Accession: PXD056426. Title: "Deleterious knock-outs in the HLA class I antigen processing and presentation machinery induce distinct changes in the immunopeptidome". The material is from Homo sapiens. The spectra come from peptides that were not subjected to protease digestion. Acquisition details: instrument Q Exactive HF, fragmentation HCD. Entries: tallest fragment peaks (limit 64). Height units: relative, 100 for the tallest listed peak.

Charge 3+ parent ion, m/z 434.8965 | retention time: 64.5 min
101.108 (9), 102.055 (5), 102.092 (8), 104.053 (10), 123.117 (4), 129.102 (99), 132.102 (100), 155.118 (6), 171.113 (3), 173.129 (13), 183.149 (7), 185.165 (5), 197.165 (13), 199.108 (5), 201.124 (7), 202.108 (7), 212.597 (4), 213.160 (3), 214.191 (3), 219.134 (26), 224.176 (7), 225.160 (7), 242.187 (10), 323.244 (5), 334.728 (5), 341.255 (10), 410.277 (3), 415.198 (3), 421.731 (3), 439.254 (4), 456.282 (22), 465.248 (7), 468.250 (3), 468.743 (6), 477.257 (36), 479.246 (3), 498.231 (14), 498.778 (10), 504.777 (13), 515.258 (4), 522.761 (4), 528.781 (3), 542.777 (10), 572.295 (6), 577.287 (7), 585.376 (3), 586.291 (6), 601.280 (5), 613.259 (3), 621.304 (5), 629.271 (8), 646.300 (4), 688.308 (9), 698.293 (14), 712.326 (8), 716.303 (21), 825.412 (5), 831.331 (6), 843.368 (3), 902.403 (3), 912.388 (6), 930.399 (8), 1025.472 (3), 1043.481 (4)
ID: KLVDPERDMSL 0.99
Elemental formula: C55H95N15O19S
Precursor error: +2.1 ppm
From protein: Caprin-1 (CAPRIN1, Q14444)
Taxon: Homo sapiens
Order not fixed by the main ion series: K1-L2, P5-E6, R7-D8
Annotated peaks: 101.108 a1, 102.055 imm(E), 104.053 imm(M), 132.102 y1, 185.165 LV-CO internal, 201.124 y2-H2O, 213.160 LV internal, 214.191 a2, 219.134 y2, 224.176 b2-H2O, 225.160 b2-NH3, 242.187 b2, 323.244 b3-H2O, 341.255 b3, 415.198 y7-H2O++, 439.254 b4-NH3, 456.282 b4, 468.250 b8-H2O++, 468.743 b8-NH3++, 477.257 b8++, 498.231 DPER internal, 542.777 b9++, 577.287 b10-H2O++, 586.291 b10++, 621.304 y5, 629.271 PERDM internal, 716.303 PERDMS internal, 1043.481 y9-H2O